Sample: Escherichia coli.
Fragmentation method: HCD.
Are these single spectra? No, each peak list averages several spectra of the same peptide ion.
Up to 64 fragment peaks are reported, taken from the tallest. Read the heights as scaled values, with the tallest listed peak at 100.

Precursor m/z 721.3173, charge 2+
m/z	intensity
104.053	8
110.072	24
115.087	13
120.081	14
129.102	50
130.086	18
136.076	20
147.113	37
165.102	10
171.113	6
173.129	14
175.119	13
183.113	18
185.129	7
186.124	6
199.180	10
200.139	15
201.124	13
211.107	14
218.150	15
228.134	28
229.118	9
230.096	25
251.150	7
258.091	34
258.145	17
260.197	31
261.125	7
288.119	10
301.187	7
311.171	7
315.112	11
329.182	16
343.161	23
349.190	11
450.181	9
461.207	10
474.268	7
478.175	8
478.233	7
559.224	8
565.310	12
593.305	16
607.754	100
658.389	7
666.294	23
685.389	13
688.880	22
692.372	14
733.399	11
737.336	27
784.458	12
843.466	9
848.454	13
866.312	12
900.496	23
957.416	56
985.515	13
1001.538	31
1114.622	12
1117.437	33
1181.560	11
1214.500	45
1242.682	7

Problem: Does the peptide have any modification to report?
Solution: Yes: carbamidomethylation on C4.

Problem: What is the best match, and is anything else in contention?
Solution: INPC(+57.02)GYAGMEMAK (prob. 99%)

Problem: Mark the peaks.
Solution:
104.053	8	imm M
110.072	24	unassigned
115.087	13	unassigned
120.081	14	unassigned
129.102	50	y(1)-H2O
130.086	18	y(1)-NH3
136.076	20	imm Y
147.113	37	y(1)
165.102	10	unassigned
171.113	6	unassigned
173.129	14	unassigned
175.119	13	unassigned
183.113	18	unassigned
185.129	7	unassigned
186.124	6	unassigned
199.180	10	unassigned
200.139	15	a(2)
201.124	13	y(2)-NH3
211.107	14	b(2)-NH3
218.150	15	y(2)
228.134	28	b(2)
229.118	9	unassigned
230.096	25	int(PC(+57.02)-CO)
251.150	7	unassigned
258.091	34	int(PC(+57.02))
258.145	17	unassigned
260.197	31	unassigned
261.125	7	unassigned
288.119	10	unassigned
301.187	7	unassigned
311.171	7	unassigned
315.112	11	int(PC(+57.02)G)
329.182	16	unassigned
343.161	23	unassigned
349.190	11	y(3)
450.181	9	unassigned
461.207	10	y(4)-NH3
474.268	7	unassigned
478.175	8	int(PC(+57.02)GY)
478.233	7	y(4)
559.224	8	y(10) 2+
565.310	12	unassigned
593.305	16	unassigned
607.754	100	y(11) 2+
658.389	7	unassigned
666.294	23	y(6)
685.389	13	unassigned
688.880	22	unassigned
692.372	14	unassigned
733.399	11	unassigned
737.336	27	y(7)
784.458	12	unassigned
843.466	9	unassigned
848.454	13	unassigned
866.312	12	unassigned
900.496	23	unassigned
957.416	56	y(9)
985.515	13	unassigned
1001.538	31	unassigned
1114.622	12	unassigned
1117.437	33	y(10)
1181.560	11	unassigned
1214.500	45	y(11)
1242.682	7	unassigned

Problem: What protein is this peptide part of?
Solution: Octanoyltransferase (lipB, P60720), residues 166 to 178.

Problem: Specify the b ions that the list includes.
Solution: b2.

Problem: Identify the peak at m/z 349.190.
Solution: You are looking at y(3) at m/z 349.190, which corresponds to the last 3 residues (MAK), charge 1+.

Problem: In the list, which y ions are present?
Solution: y1, y2, y3, y4, y6, y7, y9, y10 and y11.